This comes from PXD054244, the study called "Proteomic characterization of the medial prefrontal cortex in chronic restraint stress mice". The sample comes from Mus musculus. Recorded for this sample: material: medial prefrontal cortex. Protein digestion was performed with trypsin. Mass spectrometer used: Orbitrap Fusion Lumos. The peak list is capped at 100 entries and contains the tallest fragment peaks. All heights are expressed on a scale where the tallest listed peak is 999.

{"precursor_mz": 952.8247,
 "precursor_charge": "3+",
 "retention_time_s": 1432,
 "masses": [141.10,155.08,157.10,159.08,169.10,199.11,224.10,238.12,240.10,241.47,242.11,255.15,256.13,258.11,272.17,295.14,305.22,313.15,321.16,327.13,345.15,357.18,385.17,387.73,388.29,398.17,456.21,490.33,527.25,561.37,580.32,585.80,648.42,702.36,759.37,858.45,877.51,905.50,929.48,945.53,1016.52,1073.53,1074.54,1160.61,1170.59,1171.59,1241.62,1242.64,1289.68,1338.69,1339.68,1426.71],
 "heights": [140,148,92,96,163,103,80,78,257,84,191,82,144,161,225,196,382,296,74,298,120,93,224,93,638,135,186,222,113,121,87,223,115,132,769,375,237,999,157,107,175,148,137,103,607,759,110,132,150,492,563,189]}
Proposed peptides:
1) [Acetyl]-ASGSAGK[TMTpro]PTGEAASPAPGSAVGGASSQPR (prob. 99%)
Formula: C112[13C]7H195N35[15N]2O44
Calculated mass: 2855.4334 Da
Explained intensity: 85%
Taxon: Mus musculus
Peak assignments: 272.17 y2 | 702.36 y7 | 759.37 y8 | 858.45 y9 | 929.48 y10 | 1016.52 y11 | 1073.53 y12 | 1170.59 y13 | 585.80 y13++ | 1241.62 y14 | 1338.69 y15 | 258.11 b3 | 345.15 b4 | 905.50 b7 | 1160.61 b10 | 1289.68 b11 | 255.15 y2-NH3 | 240.10 b3-H2O | 327.13 b4-H2O | 398.17 b5-H2O | 877.51 a7 | 141.10 internal PA-CO | 155.08 internal PG | 157.10 internal VG | 159.08 internal SA | 169.10 internal PA | 199.11 internal PT | 224.10 internal PGS-H2O | 238.12 internal PTG-H2O | 242.11 internal PGS | 256.13 internal PTG | 295.14 internal SQP-H2O | 313.15 internal SQP | 385.17 internal PTGE | 456.21 internal PTGEA | 490.33 internal GK[TMTpro] | 527.25 internal PTGEAA | 561.37 internal AGK[TMTpro] | 305.22 tag ion | 1171.59 y13 isotope | 1339.68 y15 isotope